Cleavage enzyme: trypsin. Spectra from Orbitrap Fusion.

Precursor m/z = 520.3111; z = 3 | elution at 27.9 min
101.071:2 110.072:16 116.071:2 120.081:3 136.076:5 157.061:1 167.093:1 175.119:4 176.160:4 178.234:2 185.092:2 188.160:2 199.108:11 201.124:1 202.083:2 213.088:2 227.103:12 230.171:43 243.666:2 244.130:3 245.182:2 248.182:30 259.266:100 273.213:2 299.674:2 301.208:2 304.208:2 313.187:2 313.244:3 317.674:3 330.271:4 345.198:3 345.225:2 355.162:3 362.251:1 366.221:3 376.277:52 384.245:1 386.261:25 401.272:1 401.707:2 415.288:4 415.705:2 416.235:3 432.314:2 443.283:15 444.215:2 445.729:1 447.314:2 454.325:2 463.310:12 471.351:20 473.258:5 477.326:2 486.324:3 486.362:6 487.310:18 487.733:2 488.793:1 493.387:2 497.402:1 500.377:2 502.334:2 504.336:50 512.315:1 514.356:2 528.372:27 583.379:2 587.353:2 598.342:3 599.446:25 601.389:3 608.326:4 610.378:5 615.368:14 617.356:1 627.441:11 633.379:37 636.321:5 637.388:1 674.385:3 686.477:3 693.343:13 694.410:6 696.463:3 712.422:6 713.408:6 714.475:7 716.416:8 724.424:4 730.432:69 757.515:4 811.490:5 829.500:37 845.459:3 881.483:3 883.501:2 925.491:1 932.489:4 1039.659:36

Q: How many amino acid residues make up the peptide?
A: A total of 10 residues.

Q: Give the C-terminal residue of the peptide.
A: K, that is, lysine.

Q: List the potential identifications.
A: LK(+229.16)GVSDPEQK(+229.16) (99%)

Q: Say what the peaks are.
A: 376.277 y1; 504.336 y2; 633.379 y3; 730.432 y4; 845.459 y5; 932.489 y6; 471.351 b2; 528.372 b3; 627.441 b4; 714.475 b5; 829.500 b6; 486.324 y2-H2O; 487.310 y2-NH3; 615.368 y3-H2O; 712.422 y4-H2O; 713.408 y4-NH3; 454.325 b2-NH3; 696.463 b5-H2O; 811.490 b6-H2O; 500.377 a3; 599.446 a4; 686.477 a5; 185.092 int DP-CO; 199.108 int PE-CO; 213.088 int DP; 227.103 int PE; 244.130 int GVS; 355.162 int PEQ; 415.288 int K(+229.16)G; 514.356 int K(+229.16)GV; 601.389 int K(+229.16)GVS; 101.071 Imm-Q; 230.171 whole tag

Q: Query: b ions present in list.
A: b2, b3, b4, b5 and b6.

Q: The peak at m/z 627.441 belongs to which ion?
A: It is b4 at m/z 627.441: the first 4 residues (LKGV), charge 1+.